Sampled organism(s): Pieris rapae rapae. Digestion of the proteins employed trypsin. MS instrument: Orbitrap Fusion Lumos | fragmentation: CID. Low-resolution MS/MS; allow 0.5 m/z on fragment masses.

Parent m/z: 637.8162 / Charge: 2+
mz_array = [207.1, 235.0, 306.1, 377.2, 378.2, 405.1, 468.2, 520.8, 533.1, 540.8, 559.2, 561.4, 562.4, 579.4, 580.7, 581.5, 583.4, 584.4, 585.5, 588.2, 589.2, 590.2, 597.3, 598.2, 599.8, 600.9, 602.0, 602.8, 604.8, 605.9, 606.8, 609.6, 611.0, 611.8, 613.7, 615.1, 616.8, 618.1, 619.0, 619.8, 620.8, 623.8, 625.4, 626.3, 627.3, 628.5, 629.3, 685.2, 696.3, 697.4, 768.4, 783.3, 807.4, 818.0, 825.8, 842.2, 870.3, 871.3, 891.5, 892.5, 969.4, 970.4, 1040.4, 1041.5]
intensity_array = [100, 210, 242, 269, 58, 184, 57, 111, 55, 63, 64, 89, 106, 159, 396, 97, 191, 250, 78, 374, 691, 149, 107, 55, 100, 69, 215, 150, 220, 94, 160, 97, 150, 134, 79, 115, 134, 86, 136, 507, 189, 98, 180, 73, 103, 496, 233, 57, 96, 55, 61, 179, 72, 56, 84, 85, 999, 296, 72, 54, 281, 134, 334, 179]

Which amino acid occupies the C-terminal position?
Lysine (K)

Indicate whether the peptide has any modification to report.
No modifications to list.

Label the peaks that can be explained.
207.1 = a2+, 235.0 = b2+, 306.1 = b3+, 377.2 = a4+, 405.1 = b4+, 468.2 = y4+, 520.8 = y10++, 628.5 = prec-H2O++, 696.3 = y6+, 697.4 = y6+ isotope, 783.3 = y7+, 807.4 = b8+, 870.3 = y8+, 871.3 = y8+ isotope, 969.4 = y9+, 970.4 = y9+ isotope, 1040.4 = y10+, 1041.5 = y10+ isotope

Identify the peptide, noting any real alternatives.
YAAVSSLDGTYK, 99%

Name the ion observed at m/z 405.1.
The ion observed at m/z 405.1 is b4+. It represents the first 4 residues (YAAV), charge 1+.